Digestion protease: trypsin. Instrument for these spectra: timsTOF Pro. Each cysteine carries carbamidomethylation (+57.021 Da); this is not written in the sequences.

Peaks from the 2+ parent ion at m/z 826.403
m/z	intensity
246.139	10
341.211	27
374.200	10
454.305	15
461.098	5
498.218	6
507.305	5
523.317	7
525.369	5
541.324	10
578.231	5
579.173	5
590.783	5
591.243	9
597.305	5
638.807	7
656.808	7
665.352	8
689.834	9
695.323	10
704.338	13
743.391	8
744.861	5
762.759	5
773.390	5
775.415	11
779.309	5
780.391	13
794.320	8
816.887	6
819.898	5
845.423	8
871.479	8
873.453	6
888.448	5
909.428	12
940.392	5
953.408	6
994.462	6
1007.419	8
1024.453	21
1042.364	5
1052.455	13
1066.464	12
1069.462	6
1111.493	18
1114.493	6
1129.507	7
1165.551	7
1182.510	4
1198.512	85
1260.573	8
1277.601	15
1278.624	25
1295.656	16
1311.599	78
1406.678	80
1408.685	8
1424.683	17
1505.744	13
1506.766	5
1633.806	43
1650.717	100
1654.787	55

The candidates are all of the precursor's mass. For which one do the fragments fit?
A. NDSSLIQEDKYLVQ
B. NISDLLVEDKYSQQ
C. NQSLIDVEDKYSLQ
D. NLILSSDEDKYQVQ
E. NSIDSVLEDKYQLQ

D
Count of matched b and y ions: 2 for A, 2 for B, 1 for C, 15 for D and 1 for E.

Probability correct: 0.99
Fragment annotation: y(3) 374.200 | y(5) 665.352 | y(6) 780.391 | y(7) 909.428 | y(8) 1024.453 | y(9) 1111.493 | y(10) 1198.512 | y(11) 1311.599 | y(12) 1424.683 | b(4) 454.305 | b(5) 541.324 | b(7) 743.391 | b(11) 1278.624 | b(12) 1406.678 | b(13) 1505.744 | y(8)-NH3 1007.419 | y(10)-NH3^2 591.243 | y(12)-NH3^2 704.338 | b(5)-H2O 523.317 | b(12)-NH3^2 695.323 | b(13)-NH3^2 744.861